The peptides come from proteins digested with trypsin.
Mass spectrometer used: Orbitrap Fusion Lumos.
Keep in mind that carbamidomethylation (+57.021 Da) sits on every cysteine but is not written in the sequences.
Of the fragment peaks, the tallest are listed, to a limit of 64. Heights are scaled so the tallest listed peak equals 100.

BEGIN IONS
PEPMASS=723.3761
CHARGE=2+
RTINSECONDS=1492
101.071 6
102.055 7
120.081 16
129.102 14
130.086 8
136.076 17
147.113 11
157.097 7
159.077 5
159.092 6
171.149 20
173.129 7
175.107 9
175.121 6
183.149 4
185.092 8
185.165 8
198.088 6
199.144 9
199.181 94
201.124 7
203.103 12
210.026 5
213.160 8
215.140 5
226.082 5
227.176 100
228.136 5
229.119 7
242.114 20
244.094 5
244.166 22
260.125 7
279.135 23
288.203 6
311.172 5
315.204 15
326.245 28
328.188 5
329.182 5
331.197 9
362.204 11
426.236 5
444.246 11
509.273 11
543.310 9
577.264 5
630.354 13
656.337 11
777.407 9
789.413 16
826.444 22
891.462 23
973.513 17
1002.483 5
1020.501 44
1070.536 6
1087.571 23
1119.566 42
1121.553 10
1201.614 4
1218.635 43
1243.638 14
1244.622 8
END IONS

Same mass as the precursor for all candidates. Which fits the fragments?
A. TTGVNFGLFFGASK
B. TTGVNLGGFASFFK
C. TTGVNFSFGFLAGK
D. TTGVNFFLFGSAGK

A = TTGVNFGLFFGASK. For the b and y ions, the match counts are 10 for A, 6 for B, 7 for C and 8 for D.

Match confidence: 99%
Fragment annotation: 120.081 [imm. F], 129.102 [y1-H2O], 130.086 [y1-NH3], 147.113 [y1], 175.107 [a2], 185.092 [b2-H2O], 203.103 [b2], 242.114 [b3-H2O], 260.125 [b3], 362.204 [y4], 509.273 [y5], 656.337 [y6], 826.444 [y8], 973.513 [y9], 1070.536 [y10-NH3], 1087.571 [y10], 1243.638 [y12]
Probably co-isolated: LIVVENFSVEAPK (2+), giving 227.176 [b2], 244.166 [y2], 315.204 [y3], 326.245 [b3], 444.246 [y4], 891.462 [y8], 1020.501 [y9], 1119.566 [y10], 1218.635 [y11]